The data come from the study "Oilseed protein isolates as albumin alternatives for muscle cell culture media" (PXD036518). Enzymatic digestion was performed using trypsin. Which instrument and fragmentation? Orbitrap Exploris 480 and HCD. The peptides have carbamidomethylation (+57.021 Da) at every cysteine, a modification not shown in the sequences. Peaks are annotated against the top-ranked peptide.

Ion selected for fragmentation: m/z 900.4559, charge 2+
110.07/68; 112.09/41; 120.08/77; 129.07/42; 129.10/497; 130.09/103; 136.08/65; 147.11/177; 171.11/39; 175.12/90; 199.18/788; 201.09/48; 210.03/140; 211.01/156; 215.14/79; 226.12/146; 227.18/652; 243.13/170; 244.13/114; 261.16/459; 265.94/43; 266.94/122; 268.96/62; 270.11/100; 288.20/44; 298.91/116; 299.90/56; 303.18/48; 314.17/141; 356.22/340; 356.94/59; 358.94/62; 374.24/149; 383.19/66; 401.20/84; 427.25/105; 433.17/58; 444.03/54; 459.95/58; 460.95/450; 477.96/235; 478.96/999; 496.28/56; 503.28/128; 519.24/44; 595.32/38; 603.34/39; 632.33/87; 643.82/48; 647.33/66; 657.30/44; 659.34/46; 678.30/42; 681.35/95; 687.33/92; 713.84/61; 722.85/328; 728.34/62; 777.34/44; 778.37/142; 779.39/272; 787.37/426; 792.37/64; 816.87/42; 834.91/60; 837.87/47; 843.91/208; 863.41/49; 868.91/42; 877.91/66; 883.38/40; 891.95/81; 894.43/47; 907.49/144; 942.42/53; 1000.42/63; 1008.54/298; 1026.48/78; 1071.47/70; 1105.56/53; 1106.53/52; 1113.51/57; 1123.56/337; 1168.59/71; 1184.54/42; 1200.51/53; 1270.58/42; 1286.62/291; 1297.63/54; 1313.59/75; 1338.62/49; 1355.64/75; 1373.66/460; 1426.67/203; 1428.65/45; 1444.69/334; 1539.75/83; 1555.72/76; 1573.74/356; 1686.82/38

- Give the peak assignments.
  147.11 is y1, 261.16 is y2, 374.24 is y3, 503.28 is y4, 632.33 is y5, 779.39 is y6, 907.49 is y7, 1008.54 is y8, 1123.56 is y9, 1286.62 is y10, 643.82 is y10++, 1373.66 is y11, 687.33 is y11++, 1444.69 is y12, 722.85 is y12++, 1573.74 is y13, 787.37 is y13++, 1686.82 is y14, 843.91 is y14++, 227.18 is b2, 356.22 is b3, 427.25 is b4, 792.37 is b7, 1168.59 is b10, 1297.63 is b11, 1426.67 is b12, 713.84 is b12++, 1539.75 is b13, 129.10 is y1-H2O, 130.09 is y1-NH3, 244.13 is y2-NH3, 1105.56 is y9-H2O, 1106.53 is y9-NH3, 1355.64 is y11-H2O, 1555.72 is y13-H2O, 778.37 is y13-H2O++, 834.91 is y14-H2O++, 496.28 is b5-H2O, 659.34 is b6-H2O, 199.18 is a2, 891.95 is parent-NH3++, 201.09 is internal-EA, 215.14 is internal-LE-CO, 243.13 is internal-LE, 314.17 is internal-LEA, 401.20 is internal-LEAS, 519.24 is internal-FEEI, 120.08 is immonium F, 136.08 is immonium Y

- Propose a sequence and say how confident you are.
  1. ILEASYDTKFEEINK 99%

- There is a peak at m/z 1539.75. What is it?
  m/z 1539.75 is b13: the first 13 residues (ILEASYDTKFEEI), charge 1+.

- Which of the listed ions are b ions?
  b2, b3, b4, b7, b10, b11, b12 and b13.